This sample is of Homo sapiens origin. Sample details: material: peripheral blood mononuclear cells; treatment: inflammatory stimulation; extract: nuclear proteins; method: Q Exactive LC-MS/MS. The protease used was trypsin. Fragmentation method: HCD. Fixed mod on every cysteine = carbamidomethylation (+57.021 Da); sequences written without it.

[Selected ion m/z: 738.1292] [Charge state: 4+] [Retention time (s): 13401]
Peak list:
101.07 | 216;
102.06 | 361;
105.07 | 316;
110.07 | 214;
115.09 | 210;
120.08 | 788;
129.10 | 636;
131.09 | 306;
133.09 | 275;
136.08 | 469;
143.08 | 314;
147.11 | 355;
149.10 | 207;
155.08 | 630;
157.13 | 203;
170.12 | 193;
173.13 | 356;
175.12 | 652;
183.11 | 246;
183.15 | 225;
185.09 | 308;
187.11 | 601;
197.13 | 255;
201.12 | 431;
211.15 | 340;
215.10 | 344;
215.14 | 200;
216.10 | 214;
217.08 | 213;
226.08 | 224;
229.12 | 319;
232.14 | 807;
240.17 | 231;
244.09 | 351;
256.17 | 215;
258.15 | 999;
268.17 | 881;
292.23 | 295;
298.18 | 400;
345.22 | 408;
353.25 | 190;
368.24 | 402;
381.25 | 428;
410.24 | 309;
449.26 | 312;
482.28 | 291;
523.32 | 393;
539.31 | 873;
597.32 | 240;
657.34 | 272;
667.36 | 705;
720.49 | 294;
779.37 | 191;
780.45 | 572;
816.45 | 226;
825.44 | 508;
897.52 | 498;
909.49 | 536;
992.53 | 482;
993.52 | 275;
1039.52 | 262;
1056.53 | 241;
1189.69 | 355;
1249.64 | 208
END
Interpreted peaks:
101.07 → imm. Q
102.06 → imm. E
110.07 → imm. H
115.09 → a2
143.08 → b2
175.12 → y1
232.14 → y2
256.17 → b3
258.15 → GSL internal
268.17 → LPG internal
345.22 → y3
381.25 → LPGI internal
410.24 → b5
482.28 → y4
523.32 → b6
539.31 → y5
597.32 → PGILSE internal
657.34 → y12^2+
667.36 → y6
780.45 → y7
909.49 → y8
992.53 → y9-64
1056.53 → y9
Leading candidate: AALPGILSELDVDVNEGSLM[Oxidation]ELQGHIGR
Reliability: very strong, 99%
Mods: oxidation on M20
Chemical formula: C126H209N35O44S
Calculated mass: 2948.4913 Da
Precursor mass error: -1.2 ppm
Source protein: Nuclear pore complex protein Nup205 (NUP205, Q92621)
Taxon: Homo sapiens
Observed mass: 2948.488 Da